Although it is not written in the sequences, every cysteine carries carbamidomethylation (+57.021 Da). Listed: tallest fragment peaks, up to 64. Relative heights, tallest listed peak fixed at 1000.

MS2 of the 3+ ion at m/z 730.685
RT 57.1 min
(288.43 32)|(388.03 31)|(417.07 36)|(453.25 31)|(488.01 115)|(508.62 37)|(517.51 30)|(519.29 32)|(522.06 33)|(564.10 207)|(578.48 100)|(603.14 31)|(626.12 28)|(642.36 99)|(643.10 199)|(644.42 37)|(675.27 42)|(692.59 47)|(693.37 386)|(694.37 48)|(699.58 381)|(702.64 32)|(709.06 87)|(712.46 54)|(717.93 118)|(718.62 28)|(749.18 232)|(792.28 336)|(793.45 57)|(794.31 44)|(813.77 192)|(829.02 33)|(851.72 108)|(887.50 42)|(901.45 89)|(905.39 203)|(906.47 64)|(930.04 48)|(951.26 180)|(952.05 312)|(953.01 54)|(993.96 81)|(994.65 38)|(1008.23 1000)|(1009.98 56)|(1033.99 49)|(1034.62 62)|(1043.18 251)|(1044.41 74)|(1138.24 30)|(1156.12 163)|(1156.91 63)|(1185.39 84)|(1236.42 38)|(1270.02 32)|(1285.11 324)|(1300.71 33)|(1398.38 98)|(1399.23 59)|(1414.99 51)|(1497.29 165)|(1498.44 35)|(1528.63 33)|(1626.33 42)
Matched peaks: 417.07 is y3 +EIR, 564.10 is y4 +M[+15.9949], 693.37 is y5 +E, 792.28 is y6 +V, 905.39 is y7 +L, 453.25 is y7^2, 517.51 is y8^2 +E, 851.72 is y14^2, 901.45 is y15^2 +V, 488.01 is b4, 603.14 is b5 +D, 717.93 is b6 +D, 930.04 is b8 +PD, 1043.18 is b9 +L, 522.06 is b9^2, 1156.12 is b10 +L, 578.48 is b10^2, 1285.11 is b11 +E, 643.10 is b11^2, 1398.38 is b12 +L, 699.58 is b12^2, 1497.29 is b13 +V, 749.18 is b13^2, 1626.33 is b14 +E, 813.77 is b14^2, 952.05 is b16^2 +M[+15.9949]E, 1008.23 is b17^2 +I, 1138.24 is b10-H2O, 694.37 is y5 M+1, 793.45 is y6 M+1, 906.47 is y7 M+1, 1399.23 is b12 M+1, 1498.44 is b13 M+1
Peptide: CDLVDDPDLLELVEM[+15.9949]EIR 50%; or CDLVDDPDLIELVEM[+15.9949]EIR 50%
Leucine and isoleucine cannot be told apart here.
Precursor neutral mass: 2189.033 Da

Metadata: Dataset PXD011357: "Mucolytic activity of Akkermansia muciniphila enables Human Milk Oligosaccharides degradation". Sample from Akkermansia muciniphila ATCC BAA-835. Cell pellets lysed in SDS/DTT buffer by sonication; 40 µg protein run on a Bis-Tris gel, each lane cut into 3 slices, in-gel trypsin digestion; nLC-MS/MS on LTQ-Orbitrap XL, MaxQuant label-free quantification. Sample conditions: strain: Muc T (ATCC BAA-835); material: cells; genotype: wild type; medium: basal medium with 0.5% purified mucin; time: 15 h. Digestion protease: trypsin. Fragmentation method: CID. MS2 resolution: low (0.5 m/z tolerance).